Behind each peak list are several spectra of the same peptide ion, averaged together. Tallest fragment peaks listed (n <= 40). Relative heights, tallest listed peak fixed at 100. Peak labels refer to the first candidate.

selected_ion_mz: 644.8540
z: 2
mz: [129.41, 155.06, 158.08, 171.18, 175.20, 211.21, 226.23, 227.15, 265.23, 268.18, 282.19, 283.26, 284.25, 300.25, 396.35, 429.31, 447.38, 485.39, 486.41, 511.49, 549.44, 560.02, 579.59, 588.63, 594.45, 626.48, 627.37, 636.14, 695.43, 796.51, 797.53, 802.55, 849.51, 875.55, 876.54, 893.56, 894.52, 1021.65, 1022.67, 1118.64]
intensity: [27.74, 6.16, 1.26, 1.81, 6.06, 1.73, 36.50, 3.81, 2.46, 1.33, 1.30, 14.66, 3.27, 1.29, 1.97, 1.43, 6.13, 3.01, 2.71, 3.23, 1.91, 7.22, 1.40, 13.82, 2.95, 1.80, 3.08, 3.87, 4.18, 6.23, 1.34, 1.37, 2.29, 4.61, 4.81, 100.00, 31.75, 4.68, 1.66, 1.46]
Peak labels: {"y1+": 175.20, "y7+": 796.51, "y8+": 893.56, "y9+": 1021.65, "y9++": 511.49, "y10++": 560.02, "y11++": 588.63, "b2+": 171.18, "b4+": 396.35, "y8-H2O+": 875.55, "y8-NH3+": 876.54, "p-H2O++": 636.14, "y7+ isotope": 797.53, "y8+ isotope": 894.52, "y9+ isotope": 1022.67}
Peptide call: LGPKPTTFSGQR
Match confidence: 99%
Other candidates: none
Chemical formula: C57H93N17O17
Calculated mass: 1287.6935 Da
Matched intensity: 59%
Backbone bonds with an ion: 6 of 11
Stretches of unproven order: T6-Q11

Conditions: The analysed material came from Zea mays. The spectra were recorded with HCD fragmentation. Fragment masses are of low resolution, good to about 0.5 m/z.